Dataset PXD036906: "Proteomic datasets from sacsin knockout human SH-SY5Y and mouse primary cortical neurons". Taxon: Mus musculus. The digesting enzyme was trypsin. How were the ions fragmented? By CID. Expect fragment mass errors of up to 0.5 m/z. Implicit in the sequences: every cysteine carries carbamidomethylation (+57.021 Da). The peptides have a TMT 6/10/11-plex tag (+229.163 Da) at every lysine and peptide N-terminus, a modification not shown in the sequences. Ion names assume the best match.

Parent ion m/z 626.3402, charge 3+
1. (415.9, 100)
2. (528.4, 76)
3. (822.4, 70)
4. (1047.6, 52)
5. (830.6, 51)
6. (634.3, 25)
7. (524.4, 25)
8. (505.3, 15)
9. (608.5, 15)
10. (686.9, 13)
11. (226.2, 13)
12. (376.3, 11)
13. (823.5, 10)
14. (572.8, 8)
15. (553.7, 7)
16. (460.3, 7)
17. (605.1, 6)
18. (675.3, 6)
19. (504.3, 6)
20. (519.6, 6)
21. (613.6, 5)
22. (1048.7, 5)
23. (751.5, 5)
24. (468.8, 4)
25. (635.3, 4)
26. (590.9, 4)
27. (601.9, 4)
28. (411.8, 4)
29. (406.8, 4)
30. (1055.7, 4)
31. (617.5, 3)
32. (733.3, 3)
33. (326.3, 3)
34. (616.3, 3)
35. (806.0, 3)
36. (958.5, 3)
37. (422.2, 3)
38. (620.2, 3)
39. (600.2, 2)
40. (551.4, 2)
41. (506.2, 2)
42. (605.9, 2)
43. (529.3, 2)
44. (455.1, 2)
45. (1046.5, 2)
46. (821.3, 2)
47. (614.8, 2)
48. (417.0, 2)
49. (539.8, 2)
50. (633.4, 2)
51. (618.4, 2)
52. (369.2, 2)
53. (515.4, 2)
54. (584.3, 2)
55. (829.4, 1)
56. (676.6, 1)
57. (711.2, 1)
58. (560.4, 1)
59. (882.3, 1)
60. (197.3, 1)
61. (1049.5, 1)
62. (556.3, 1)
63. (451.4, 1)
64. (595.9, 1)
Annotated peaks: y1 = 376.3, y5++ = 415.9, b6++ = 460.3, y2 = 505.3, y2 13C = 506.2, b7++ = 524.4, y7++ = 528.4, b8++ = 572.8, y8++ = 601.9, y3-H2O = 616.3, y3 = 634.3, y3 13C = 635.3, b4 = 675.3, b10++ = 686.9, y4 = 733.3, b11++ = 751.5, b5 = 822.4, b5 13C = 823.5, y5 = 830.6, y6 = 958.5, b7 = 1047.6, b7 13C = 1048.7, y7 = 1055.7
Likeliest peptide: TTQDFPQPVEEK
Confidence: secure, 99%
Mods: only the fixed ones; Chemical formula: C78[13C]8H135N17[15N]2O27; Intensity explained: 79%; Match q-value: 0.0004; Taxon: Mus musculus; Neutral mass: 1875.999 Da